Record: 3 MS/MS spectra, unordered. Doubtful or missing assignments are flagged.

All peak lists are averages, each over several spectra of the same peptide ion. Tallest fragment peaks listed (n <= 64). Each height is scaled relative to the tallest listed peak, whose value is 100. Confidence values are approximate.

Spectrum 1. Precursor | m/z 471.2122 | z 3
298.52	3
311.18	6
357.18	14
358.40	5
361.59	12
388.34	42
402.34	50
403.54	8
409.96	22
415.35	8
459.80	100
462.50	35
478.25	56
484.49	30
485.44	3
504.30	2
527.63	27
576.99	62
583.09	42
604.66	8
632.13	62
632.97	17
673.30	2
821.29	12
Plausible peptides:
1) MQS[Phospho]GHTVLGVM[Oxidation]R [likely]
2) MQSGHT[Phospho]VLGVM[Oxidation]R [long shot]
Too few site-determining ions to place the modification firmly.
Interpreted peaks for the first candidate:
mz,ion
311.18,b5^2+
361.59,b6^2+
402.34,b7-H2O^2+
409.96,b3-NH3
478.25,y4
484.49,y9-H2O^2+
576.99,y10^2+
673.30,y6-NH3
821.29,b7

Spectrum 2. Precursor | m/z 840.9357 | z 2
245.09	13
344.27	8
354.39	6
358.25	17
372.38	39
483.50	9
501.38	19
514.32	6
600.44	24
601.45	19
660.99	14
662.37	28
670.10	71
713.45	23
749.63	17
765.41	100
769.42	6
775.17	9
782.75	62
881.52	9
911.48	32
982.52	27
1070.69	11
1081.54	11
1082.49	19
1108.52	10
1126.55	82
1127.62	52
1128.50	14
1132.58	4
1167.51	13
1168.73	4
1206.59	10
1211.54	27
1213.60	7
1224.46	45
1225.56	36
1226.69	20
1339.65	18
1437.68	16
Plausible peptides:
1) IMLVGSAES[Phospho]LVEKPK [likely]
2) IMLVGS[Phospho]AESLVEKPK [long shot]
Too few site-determining ions to place the modification firmly.
Interpreted peaks for the first candidate:
mz,ion
245.09,b2
354.39,y3-H2O
358.25,b3
372.38,y3
501.38,y4
514.32,b5
600.44,y5
662.37,y12^2+
670.10,y13-H3PO4^2+
713.45,y6
782.75,y7-H3PO4
911.48,y8-H3PO4
982.52,y9-H3PO4
1081.54,b10
1082.49,b11-H3PO4
1126.55,y11-H3PO4
1127.62,y11-H3PO4 M+1
1167.51,y10
1206.59,y11-H2O
1211.54,b12-H3PO4
1224.46,y11
1225.56,y11 M+1
1339.65,b13-H3PO4
1437.68,b13

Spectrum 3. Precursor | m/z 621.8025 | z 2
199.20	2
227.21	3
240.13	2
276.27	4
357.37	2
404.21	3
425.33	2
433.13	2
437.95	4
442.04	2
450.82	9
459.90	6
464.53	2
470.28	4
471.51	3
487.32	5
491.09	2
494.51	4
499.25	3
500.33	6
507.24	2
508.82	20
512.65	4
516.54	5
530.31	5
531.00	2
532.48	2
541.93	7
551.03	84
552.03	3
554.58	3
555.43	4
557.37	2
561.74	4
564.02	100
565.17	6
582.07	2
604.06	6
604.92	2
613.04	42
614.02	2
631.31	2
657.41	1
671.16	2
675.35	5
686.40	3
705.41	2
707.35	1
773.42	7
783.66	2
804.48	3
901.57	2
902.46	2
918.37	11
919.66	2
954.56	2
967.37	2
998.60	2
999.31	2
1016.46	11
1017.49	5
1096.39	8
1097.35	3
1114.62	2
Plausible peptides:
1) ILNESTT[Phospho]KEK [toss-up]
2) ILNEST[Phospho]TKEK [toss-up]
Too few site-determining ions to place the modification firmly.
Interpreted peaks for the first candidate:
mz,ion
199.20,a2
227.21,b2
276.27,y2
404.21,y3
459.90,y8-H3PO4^2+
470.28,b4
487.32,y4-H3PO4
508.82,y8^2+
557.37,b5
613.04,p-H2O^2+
675.35,y6-H3PO4
686.40,y5
773.42,y6
804.48,y7-H3PO4
918.37,y8-H3PO4
998.60,b9-H3PO4
1016.46,y8
1017.49,y8 M+1
1096.39,b9
1097.35,b9 M+1

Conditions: Species: Plasmodium falciparum. Peptide fragmentation: CID. Expect fragment mass errors of up to 0.5 m/z.